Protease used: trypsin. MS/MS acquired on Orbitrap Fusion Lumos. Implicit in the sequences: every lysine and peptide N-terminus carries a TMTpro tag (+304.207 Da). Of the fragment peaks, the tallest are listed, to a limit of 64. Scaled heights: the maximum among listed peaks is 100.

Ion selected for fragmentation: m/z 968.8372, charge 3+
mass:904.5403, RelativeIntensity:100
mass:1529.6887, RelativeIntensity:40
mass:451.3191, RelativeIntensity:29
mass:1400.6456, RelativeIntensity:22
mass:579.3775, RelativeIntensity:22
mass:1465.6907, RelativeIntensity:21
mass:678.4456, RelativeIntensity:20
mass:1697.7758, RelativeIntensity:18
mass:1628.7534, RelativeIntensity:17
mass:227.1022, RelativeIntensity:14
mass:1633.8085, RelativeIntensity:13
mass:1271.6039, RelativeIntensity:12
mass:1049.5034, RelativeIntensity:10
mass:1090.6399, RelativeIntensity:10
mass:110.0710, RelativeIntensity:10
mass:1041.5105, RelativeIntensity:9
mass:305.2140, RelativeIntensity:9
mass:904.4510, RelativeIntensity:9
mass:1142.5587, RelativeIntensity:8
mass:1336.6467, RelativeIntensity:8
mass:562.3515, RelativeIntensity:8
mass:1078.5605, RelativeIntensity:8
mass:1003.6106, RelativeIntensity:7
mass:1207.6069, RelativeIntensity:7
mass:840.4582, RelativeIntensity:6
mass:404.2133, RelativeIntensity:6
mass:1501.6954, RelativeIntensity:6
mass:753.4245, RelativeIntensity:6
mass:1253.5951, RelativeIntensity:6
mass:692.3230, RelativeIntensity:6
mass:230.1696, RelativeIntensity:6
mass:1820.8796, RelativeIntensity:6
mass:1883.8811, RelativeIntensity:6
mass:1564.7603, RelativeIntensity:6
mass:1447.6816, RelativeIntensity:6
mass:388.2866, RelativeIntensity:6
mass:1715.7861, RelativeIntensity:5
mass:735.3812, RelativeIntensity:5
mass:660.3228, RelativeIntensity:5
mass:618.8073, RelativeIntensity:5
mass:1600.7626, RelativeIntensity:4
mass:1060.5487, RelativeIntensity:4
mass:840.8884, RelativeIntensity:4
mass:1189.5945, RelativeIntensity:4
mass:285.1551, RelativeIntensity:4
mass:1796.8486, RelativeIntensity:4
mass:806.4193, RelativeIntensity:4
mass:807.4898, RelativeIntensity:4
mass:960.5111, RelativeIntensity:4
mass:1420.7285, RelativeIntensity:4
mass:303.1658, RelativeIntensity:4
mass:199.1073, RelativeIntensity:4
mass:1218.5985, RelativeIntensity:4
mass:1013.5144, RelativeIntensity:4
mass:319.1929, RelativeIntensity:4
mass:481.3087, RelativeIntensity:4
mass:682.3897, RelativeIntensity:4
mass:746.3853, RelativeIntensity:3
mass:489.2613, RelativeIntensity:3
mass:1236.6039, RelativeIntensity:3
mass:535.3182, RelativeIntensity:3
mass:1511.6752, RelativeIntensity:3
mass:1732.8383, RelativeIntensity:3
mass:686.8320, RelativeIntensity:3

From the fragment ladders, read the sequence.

The precursor's neutral mass is 2903.490 Da, given m/z 968.8372 and charge 3+.

y-ion series, C-terminus onward, starting at 19.018 (water plus a proton):
y1 451.3191: +432.3013 = K(+304.21)
y2 579.3775: +128.0584 = Q
y3 678.4456: +99.0681 = V
y4 807.4898: +129.0442 = E
y5 904.5403: +97.0505 = P
y6 1003.6106: +99.0703 = V
y7 1090.6399: +87.0293 = S
Delta (MH+ - last y): 1813.86 = a gap, left open

The b ions, taken from the N-terminus, build up from a proton (1.007):
b(n) 746.3853: +745.3780 = a gap, left open
b(n) 904.4510: +158.0657 = maybe A + S, or G + T; order not shown
b(n) 1041.5105: +137.0595 = H
b(n) 1142.5587: +101.0482 = T
b(n) 1271.6039: +129.0452 = E
b(n) 1400.6456: +129.0417 = E
b(n) 1529.6887: +129.0431 = E
b(n) 1628.7534: +99.0647 = V
b(n) 1715.7861: +87.0327 = S

Between the cleavages of b 1715.7861 and y 1090.6399, by the precursor mass: 99.08 = V

What the steps support is [gap 745.3780][gap 158.0657]HTEEEVSVSVPEVQK; they leave the rest open.

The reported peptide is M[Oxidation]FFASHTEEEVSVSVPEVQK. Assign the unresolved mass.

745.3780: [TMTpro]-M[Oxidation]FF, 745.379 by calculation
158.0657: AS, 158.069 by calculation
Peptide mass: 2903.487 Da (calculated).

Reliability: 0.98
Interpreted peaks:
mz,ion
451.3191,y1
579.3775,y2
678.4456,y3
807.4898,y4
904.5403,y5
1003.6106,y6
1090.6399,y7
746.3853,b3
904.4510,b5
1041.5105,b6
1142.5587,b7
1271.6039,b8
1400.6456,b9
1529.6887,b10
1628.7534,b11
1715.7861,b12
1049.5034,b16++
562.3515,y2-NH3
535.3182,b2-CH4SO
682.3897,b3-CH4SO
753.4245,b4-CH4SO
840.4582,b5-CH4SO
1078.5605,b7-CH4SO
1207.6069,b8-CH4SO
1253.5951,b8-H2O
1336.6467,b9-CH4SO
1465.6907,b10-CH4SO
1511.6752,b10-H2O
1564.7603,b11-CH4SO
1697.7758,b12-H2O
1796.8486,b13-H2O
1883.8811,b14-H2O
1013.5144,a6
1501.6954,a10
1600.7626,a11
199.1073,internal PE-CO
227.1022,internal PE
110.0710,Imm-H
305.2140,tag ion